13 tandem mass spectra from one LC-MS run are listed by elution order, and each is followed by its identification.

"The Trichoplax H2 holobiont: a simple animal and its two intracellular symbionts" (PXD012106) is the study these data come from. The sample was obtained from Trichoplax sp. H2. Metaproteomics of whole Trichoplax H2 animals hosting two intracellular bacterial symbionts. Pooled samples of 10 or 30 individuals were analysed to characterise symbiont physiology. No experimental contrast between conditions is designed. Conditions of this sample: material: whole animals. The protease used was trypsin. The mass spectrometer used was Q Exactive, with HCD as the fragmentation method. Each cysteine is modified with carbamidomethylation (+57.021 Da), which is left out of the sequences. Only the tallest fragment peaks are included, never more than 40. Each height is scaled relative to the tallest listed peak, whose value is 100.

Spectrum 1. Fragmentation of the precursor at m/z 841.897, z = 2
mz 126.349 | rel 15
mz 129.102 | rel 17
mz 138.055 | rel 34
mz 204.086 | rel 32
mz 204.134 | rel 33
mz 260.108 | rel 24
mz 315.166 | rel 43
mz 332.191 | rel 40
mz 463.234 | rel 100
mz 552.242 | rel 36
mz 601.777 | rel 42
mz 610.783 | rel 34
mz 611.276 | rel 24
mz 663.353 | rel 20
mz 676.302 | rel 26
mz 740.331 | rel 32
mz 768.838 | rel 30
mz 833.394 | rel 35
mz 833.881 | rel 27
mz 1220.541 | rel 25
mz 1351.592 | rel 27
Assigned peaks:
- y2+ +GK, 204.134
- y3+ +Q, 332.191
- y4+ +M, 463.234
- y6+ +TV, 663.353
- b11+, 1220.541
- b11++, 610.783
- b12+ +M, 1351.592
- b12++, 676.302
- b13++ +Q, 740.331
- b14++ +G, 768.838
- y1-H2O+, 129.102
- y3-NH3+, 315.166
- b10-H2O++, 552.242
- b11-H2O++, 601.777
- precursor-NH3++, 833.394
- internal-CV, 260.108
Candidate sequences:
1) ASHGDRHCVTVMQGK (confidence 0.90)
PTMs: only the fixed ones
Cleavages seen: 5 of 14
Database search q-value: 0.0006
Protein: Lethal giant larvae homologue 2 domain-containing protein (TRIADDRAFT_31093, B3S8G3)

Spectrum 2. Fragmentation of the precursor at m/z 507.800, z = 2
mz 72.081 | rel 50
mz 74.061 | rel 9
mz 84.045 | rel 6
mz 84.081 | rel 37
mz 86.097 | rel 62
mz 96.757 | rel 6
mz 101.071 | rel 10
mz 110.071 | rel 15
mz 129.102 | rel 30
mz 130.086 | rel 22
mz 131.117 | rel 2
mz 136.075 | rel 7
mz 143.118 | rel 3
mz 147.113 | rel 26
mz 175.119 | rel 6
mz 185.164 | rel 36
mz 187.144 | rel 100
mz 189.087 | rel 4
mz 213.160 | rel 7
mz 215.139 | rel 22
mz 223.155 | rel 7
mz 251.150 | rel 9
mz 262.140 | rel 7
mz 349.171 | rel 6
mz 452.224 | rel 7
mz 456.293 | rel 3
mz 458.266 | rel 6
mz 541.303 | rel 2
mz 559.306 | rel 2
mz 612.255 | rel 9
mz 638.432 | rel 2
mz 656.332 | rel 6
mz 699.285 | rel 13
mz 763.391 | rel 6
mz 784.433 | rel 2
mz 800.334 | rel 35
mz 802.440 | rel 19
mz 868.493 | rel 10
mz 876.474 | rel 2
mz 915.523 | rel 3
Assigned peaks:
- y1+ +K, 147.113
- y2+ +D, 262.140
- y3+ +S, 349.171
- y5+ +PL, 559.306
- y7+ +SR, 802.440
- y8+ +L, 915.523
- y8++, 458.266
- b2+ +VL, 213.160
- b4+ +SR, 456.293
- b8+, 868.493
- y1-H2O+, 129.102
- y1-NH3+, 130.086
- y5-H2O+, 541.303
- y7-H2O+, 784.433
- a2+, 185.164
- Imm-V, 72.081
- Imm-K-NH3, 84.081
- Imm-L/I, 86.097
Candidate sequences:
1) VLSRPLSDK (confidence 0.99)
PTMs: none
Cleavages seen: 6 of 8
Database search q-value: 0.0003
Protein: Prohibitin (TRIADDRAFT_26843, B3RZC0)

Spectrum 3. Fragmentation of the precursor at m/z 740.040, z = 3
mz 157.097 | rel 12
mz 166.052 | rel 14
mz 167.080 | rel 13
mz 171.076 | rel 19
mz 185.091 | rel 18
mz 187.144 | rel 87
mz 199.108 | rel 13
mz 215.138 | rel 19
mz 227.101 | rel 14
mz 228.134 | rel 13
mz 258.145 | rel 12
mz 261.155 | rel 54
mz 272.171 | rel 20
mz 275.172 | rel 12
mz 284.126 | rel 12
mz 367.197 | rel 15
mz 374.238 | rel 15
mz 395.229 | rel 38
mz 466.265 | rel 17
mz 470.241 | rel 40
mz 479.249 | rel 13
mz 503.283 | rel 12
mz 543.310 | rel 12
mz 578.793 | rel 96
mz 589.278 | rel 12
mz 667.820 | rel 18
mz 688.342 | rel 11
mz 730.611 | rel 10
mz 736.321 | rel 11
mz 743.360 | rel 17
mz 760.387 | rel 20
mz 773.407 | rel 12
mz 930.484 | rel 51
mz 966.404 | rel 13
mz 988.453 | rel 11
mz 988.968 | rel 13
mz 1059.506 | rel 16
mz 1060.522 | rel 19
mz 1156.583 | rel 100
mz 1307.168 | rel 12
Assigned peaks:
- y2+ +NK, 261.155
- y3+ +I, 374.238
- y4+ +E, 503.283
- y6+ +QE, 760.387
- y8+ +GL, 930.484
- y10+ +PE, 1156.583
- y10++, 578.793
- b2+ +TI, 215.138
- b5+ +KAE, 543.310
- b7+ +TE, 773.407
- y6-NH3+, 743.360
- b9-H2O++, 479.249
- a2+, 187.144
- internal-SP-CO, 157.097
- internal-SP-H2O, 167.080
- internal-SP, 185.091
- internal-PE-CO, 199.108
- internal-PE, 227.101
- internal-IN, 228.134
Candidate sequences:
1) TIKAETETTSPEGLQEEINK (confidence 0.90)
PTMs: none
Cleavages seen: 9 of 19
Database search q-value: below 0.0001
Protein: Phosphoacetylglucosamine mutase (TRIADDRAFT_28324, B3S2Y2)

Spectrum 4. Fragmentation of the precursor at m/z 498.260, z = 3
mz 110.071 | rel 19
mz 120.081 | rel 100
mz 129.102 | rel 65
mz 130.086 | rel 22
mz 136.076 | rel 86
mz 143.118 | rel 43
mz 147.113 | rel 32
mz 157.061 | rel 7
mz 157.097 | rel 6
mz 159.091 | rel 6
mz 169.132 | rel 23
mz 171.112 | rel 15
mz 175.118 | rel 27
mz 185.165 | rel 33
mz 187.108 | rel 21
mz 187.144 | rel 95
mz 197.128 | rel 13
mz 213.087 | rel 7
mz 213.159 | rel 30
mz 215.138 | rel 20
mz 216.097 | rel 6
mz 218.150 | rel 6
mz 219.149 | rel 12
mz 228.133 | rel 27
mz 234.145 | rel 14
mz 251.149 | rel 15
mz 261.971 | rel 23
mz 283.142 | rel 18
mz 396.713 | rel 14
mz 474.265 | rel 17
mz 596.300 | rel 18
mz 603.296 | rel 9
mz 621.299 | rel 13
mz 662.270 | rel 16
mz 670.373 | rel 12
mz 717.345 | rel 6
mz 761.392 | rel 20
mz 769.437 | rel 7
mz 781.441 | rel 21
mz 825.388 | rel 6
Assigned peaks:
- y1+ +K, 147.113
- y2+ +A, 218.150
- y5+ +ANA, 474.265
- y7+ +NE, 717.345
- b2+ +IV, 213.159
- y1-H2O+, 129.102
- y1-NH3+, 130.086
- a2+, 185.165
- Imm-Y, 136.076
Candidate sequences:
1) IVITGYENEANAAK (confidence 0.90)
PTMs: none
Cleavages seen: 5 of 13
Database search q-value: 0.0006
Protein: K Homology domain-containing protein (TRIADDRAFT_26766, B3S083)

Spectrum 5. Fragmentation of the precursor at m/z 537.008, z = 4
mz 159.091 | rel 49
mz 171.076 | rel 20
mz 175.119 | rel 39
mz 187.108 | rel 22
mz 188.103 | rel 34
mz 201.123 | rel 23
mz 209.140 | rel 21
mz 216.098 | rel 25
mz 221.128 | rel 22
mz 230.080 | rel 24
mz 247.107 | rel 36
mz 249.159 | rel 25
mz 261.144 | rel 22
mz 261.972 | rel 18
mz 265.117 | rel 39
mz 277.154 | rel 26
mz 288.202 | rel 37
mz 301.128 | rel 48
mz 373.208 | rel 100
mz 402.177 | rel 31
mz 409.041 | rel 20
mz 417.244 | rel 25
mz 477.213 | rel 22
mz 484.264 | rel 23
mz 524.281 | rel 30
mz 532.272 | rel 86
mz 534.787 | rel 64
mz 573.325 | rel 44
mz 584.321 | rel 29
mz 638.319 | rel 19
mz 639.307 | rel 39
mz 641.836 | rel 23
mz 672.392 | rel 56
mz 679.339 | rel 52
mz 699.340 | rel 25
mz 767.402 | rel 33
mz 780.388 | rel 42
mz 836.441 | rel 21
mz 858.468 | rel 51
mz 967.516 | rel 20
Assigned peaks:
- y1+ +R, 175.119
- y4+ +YVS, 524.281
- y5+ +D, 639.307
- y6+ +K, 767.402
- y8+ +SL, 967.516
- y8++, 484.264
- y9++ +T, 534.787
- y10++ +V, 584.321
- y11++ +D, 641.836
- y12++ +D, 699.340
- b2+ +YH, 301.128
- b3+ +T, 402.177
Candidate sequences:
1) YHTSSTADDVTSLKDYVSR (confidence 0.99)
PTMs: none
Cleavages seen: 11 of 18
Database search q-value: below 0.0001
Protein: Hsp90 (TRIADDRAFT_57068, B3S0J1)
Another precursor seems to contribute: NTWVSIPEK (2+, m/z 537.29): b2+ 216.098, y3+ 373.208, y5+ 573.325, y6+ 672.392, y7+ 858.468

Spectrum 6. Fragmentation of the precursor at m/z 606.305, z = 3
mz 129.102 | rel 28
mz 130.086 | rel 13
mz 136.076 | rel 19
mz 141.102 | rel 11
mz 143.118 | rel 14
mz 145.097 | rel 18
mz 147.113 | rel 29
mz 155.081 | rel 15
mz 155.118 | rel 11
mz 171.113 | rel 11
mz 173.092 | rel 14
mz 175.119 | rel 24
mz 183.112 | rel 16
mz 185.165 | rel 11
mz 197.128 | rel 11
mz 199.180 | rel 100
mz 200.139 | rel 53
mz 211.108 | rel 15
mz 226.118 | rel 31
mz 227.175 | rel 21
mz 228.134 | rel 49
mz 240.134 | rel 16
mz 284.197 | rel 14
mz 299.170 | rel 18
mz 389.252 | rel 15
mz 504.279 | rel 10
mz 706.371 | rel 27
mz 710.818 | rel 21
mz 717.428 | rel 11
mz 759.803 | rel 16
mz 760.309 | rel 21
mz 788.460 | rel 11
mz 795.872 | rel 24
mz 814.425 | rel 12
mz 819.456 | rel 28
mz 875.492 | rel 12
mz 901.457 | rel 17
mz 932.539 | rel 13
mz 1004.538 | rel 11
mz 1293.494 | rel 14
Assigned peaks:
- y1+ +K, 147.113
- y7+, 814.425
- y8+ +S, 901.457
- y13++, 710.818
- y15++ +GL, 795.872
- b2+ +LI, 227.175
- b3+ +G, 284.197
- y1-H2O+, 129.102
- y1-NH3+, 130.086
- a2+, 199.180
Candidate sequences:
1) LIGLSCNSASSHSGWIK (confidence 0.90)
PTMs: only the fixed ones
Cleavages seen: 6 of 16
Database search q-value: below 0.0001
Protein: Thioredoxin domain-containing protein (TRIADDRAFT_49888, B3RP43)

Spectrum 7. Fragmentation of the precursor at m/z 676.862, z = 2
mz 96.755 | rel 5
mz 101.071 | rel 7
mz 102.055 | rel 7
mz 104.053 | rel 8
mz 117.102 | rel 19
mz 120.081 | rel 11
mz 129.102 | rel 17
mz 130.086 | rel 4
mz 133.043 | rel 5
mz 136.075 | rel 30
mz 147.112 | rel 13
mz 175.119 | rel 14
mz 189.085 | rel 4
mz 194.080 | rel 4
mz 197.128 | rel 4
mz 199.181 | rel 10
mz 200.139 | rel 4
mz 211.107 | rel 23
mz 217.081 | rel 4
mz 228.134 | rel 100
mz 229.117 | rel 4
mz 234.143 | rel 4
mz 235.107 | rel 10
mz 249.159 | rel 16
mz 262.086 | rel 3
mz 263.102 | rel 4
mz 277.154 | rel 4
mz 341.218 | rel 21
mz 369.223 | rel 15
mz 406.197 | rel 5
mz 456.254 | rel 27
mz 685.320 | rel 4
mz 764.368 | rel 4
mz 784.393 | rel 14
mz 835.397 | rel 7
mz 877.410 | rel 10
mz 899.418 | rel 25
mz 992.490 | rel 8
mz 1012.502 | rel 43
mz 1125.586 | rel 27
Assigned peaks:
- y1+ +R, 175.119
- y3+ +PP, 369.223
- y4+ +S, 456.254
- y6+ +ND, 685.320
- y7+ +V, 784.393
- y8+ +D, 899.418
- y9+ +L, 1012.502
- y10+ +I, 1125.586
- b2+ +VQ, 228.134
- b3+ +I, 341.218
- b2-NH3+, 211.107
- a2+, 200.139
- internal-LD, 229.117
- Imm-Q, 101.071
Candidate sequences:
1) VQILDVNDSPPR (confidence 0.99)
PTMs: none
Cleavages seen: 8 of 11
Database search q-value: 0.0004
Protein: Cadherin domain-containing protein (TRIADDRAFT_84, B3RVM9)

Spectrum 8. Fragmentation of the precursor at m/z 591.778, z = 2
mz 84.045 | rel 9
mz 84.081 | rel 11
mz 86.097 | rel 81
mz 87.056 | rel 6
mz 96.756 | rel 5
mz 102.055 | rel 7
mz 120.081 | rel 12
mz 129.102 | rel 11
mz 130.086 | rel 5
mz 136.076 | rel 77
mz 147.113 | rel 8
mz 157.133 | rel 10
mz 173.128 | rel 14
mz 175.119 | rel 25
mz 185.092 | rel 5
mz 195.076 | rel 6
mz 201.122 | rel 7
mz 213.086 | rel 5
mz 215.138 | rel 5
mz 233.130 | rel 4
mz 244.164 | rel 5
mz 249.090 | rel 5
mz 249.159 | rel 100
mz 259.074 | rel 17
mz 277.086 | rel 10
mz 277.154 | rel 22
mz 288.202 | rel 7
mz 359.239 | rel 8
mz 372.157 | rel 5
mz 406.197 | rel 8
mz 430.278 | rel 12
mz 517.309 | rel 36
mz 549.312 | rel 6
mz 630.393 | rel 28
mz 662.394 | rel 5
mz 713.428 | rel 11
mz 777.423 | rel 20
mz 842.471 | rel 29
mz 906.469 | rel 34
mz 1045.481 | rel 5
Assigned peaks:
- y1+ +R, 175.119
- y2+ +L, 288.202
- y4+ +NF, 549.312
- y5+ +L, 662.394
- y6+ +D, 777.423
- y7+ +E, 906.469
- b2+ +M[Oxidation]E, 277.086
- b2-CH4SO+, 213.086
- b2-H2O+, 259.074
- a2+, 249.090
- Imm-E-H2O, 84.045
- Imm-L/I, 86.097
- Imm-N, 87.056
- Imm-E, 102.055
- Imm-F, 120.081
Candidate sequences:
1) M[Oxidation]EEDLNFLR (confidence 0.99)
PTMs: oxidation on M1
Cleavages seen: 6 of 8
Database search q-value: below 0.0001
Protein: Prefoldin subunit 3 (TRIADDRAFT_25500, B3RXM5)
Another precursor seems to contribute: YIEM[Oxidation]ISAAIR (2+, m/z 591.81): b2+ 277.154, y3+ 359.239, b3+ 406.197, y4+ 430.278, y5+ 517.309, y6+ 630.393

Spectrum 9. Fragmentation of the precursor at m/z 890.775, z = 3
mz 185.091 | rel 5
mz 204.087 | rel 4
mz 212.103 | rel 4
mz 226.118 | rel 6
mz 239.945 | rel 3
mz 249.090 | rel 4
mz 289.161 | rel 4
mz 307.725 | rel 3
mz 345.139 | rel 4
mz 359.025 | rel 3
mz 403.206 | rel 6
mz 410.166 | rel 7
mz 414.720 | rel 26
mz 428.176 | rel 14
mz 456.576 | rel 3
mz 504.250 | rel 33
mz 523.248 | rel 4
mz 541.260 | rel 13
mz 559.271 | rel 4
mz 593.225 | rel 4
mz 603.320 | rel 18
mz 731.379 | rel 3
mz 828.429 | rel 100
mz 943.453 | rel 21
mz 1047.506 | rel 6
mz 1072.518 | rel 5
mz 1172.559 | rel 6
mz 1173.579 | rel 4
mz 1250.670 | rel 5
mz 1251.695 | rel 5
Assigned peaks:
- y2+ +NR, 289.161
- y3+ +N, 403.206
- y4+ +T, 504.250
- y5+ +V, 603.320
- y6+ +Q, 731.379
- y7+ +P, 828.429
- y7++, 414.720
- y8+ +D, 943.453
- y10+ +TQ, 1172.559
- b3+ +ETN, 345.139
- b5+ +TI, 559.271
- b12+, 1250.670
- y19-H2O++, 1047.506
- b4-H2O+, 428.176
- b5-H2O+, 541.260
- internal-PQ, 226.118
- internal-TM[Oxidation], 249.090
Candidate sequences:
1) ETNTIILHASGLTM[Oxidation]TQDPQVTNNR (confidence 0.90)
PTMs: oxidation on M14
Cleavages seen: 11 of 23
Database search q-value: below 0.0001
Protein: Aminopeptidase (TRIADDRAFT_63531, B3RHX6)

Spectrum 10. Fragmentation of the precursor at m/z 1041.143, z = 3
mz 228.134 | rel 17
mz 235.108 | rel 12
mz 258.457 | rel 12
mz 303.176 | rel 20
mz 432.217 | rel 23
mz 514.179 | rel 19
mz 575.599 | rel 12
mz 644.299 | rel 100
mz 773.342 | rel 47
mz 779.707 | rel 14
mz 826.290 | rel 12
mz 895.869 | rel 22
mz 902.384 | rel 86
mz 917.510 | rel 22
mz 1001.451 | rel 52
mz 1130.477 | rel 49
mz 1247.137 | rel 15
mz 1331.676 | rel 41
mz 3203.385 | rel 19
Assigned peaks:
- y3+ +GAR, 303.176
- y4+ +E, 432.217
- y6+ +PD, 644.299
- y7+ +E, 773.342
- y8+ +E, 902.384
- y9+ +V, 1001.451
- y16++, 895.869
- b2+ +LN, 228.134
- b8+, 917.510
- b12+, 1331.676
- internal-PDGED, 514.179
Candidate sequences:
1) LNLADKYVGVEEPDGEDFEVEEPDEGAR (confidence 0.90)
PTMs: none
Cleavages seen: 9 of 27
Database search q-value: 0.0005
Protein: Large ribosomal subunit protein uL18 (TRIADDRAFT_37180, B3RNF8)

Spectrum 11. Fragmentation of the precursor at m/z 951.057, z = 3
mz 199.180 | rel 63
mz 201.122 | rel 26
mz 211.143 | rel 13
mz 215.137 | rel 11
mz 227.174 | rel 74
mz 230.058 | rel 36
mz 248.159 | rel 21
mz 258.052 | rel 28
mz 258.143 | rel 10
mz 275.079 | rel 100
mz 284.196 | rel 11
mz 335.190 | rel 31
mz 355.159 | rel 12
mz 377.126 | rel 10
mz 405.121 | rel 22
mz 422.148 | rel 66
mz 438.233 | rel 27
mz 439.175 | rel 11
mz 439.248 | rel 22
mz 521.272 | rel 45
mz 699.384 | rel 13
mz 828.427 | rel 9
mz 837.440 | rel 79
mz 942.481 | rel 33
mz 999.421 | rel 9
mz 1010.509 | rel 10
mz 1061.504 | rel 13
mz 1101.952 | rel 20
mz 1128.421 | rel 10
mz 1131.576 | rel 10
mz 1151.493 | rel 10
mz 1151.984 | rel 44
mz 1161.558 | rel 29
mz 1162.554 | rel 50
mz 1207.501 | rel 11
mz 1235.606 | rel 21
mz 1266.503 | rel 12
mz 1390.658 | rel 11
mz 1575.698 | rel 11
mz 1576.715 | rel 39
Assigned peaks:
- y2+ +TK, 248.159
- y3+ +S, 335.190
- y4+ +W, 521.272
- b2+ +CN, 275.079
- b3+ +F, 422.148
- b2-NH3+, 258.052
- b3-NH3+, 405.121
Candidate sequences:
1) CNFQTGFCGWTNLHDDDFDWSTK (confidence 0.90)
PTMs: only the fixed ones
Cleavages seen: 5 of 22
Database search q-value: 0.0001
Protein: MAM domain-containing protein (TRIADDRAFT_59475, B3S5U1)

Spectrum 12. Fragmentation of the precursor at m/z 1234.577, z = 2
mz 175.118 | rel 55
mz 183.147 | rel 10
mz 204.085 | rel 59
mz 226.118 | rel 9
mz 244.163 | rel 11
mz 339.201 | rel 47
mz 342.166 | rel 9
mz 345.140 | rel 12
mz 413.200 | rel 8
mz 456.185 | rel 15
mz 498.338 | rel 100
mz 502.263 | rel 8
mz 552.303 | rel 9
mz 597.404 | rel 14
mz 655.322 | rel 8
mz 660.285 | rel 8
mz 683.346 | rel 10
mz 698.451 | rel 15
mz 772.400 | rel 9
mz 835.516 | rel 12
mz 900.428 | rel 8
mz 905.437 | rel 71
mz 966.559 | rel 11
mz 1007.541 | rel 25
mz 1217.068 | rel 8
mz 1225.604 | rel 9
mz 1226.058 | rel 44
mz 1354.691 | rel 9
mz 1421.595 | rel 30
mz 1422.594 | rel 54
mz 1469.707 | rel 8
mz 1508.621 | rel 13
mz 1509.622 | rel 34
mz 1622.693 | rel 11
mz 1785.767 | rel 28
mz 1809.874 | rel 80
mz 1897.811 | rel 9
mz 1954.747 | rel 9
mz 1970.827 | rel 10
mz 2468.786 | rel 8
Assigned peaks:
- y1+ +R, 175.118
- y4+ +PLI, 498.338
- y5+ +V, 597.404
- y6+ +T, 698.451
- y7+ +H, 835.516
- y8+ +M, 966.559
- y11+ +ECV, 1354.691
- y12+ +D, 1469.707
- y15+ +PGW, 1809.874
- y15++, 905.437
- b17+, 1970.827
- b4-H2O+, 456.185
- precursor-NH3++, 1226.058
- internal-QP, 226.118
Candidate sequences:
1) ESAWGQPGWDECVMHTVPLIR (confidence 0.90)
PTMs: only the fixed ones
Cleavages seen: 9 of 20
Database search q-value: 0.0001
Protein: NIPSNAP domain-containing protein (TRIADDRAFT_5705, B3RJL6)

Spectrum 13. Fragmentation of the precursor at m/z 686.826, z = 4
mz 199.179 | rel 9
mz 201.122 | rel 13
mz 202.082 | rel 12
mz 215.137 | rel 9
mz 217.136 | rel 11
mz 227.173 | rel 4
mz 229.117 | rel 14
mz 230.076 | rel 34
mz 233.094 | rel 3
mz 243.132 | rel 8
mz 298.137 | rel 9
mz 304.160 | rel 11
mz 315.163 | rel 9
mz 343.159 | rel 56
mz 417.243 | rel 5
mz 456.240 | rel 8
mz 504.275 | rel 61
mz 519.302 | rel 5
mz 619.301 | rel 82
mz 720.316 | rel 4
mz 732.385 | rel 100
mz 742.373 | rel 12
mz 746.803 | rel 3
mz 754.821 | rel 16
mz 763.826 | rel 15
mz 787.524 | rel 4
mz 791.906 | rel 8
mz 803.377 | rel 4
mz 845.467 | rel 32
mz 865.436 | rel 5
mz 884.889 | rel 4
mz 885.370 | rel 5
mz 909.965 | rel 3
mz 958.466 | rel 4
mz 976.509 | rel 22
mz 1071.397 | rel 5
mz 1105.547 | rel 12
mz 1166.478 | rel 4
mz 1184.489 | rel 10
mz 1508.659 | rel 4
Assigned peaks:
- y2+ +ER, 304.160
- y3+ +I, 417.243
- y4+ +S, 504.275
- y5+ +D, 619.301
- y6+ +L, 732.385
- y7+ +I, 845.467
- y8+ +M, 976.509
- y9+ +E, 1105.547
- b2+ +ND, 230.076
- b3+ +I, 343.159
- b4+ +L, 456.240
- b13++, 720.316
- b14++ +S, 763.826
- b16++ +IE, 884.889
- b14-H2O++, 754.821
- a2+, 202.082
- a3+, 315.163
- internal-IL-CO, 199.179
- internal-SI, 201.122
- internal-IE-CO, 215.137
- internal-IL, 227.173
- internal-DI, 229.117
- internal-IE, 243.132
Candidate sequences:
1) NDILCAIHTNGDDSIEMILDSIER (confidence 0.99)
PTMs: only the fixed ones
Cleavages seen: 13 of 23
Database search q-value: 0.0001
Protein: Amidohydrolase 3 domain-containing protein (TRIADDRAFT_62053, B3SCP8)